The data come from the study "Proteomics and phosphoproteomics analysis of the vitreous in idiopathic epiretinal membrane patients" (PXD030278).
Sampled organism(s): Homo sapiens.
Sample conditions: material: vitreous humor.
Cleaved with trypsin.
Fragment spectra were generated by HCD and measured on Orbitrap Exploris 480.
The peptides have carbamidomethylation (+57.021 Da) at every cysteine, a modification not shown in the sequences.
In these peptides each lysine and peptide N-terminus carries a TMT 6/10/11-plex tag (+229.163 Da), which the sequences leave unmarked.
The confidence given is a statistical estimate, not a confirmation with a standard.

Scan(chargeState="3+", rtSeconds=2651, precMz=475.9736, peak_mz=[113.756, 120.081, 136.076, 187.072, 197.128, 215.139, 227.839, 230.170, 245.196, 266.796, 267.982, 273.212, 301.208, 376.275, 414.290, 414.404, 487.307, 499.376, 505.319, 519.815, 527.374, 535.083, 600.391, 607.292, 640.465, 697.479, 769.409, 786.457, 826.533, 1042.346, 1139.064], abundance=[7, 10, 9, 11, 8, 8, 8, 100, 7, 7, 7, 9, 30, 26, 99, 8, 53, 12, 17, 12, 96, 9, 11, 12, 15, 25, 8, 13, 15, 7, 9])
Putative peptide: ALILGELE[-18.0106]K
Estimated probability: 0.85
Modified residues: dehydration on E8 | Elemental formula: C61[13C]8H118N12[15N]2O17 | Calculated mass: 1424.9008 Da | Precursor mass error: -1.3 ppm | Matched intensity: 77% | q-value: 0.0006 | Precursor neutral mass: 1424.899 Da
Marked peaks: y1 376.275; y2 487.307; y3 600.391; y5 786.457; b1 301.208; b2 414.290; b3 527.374; b4 640.465; b5 697.479; b6 826.533; a1 273.212; a3 499.376; int. GE 187.072; cleaved tag 230.170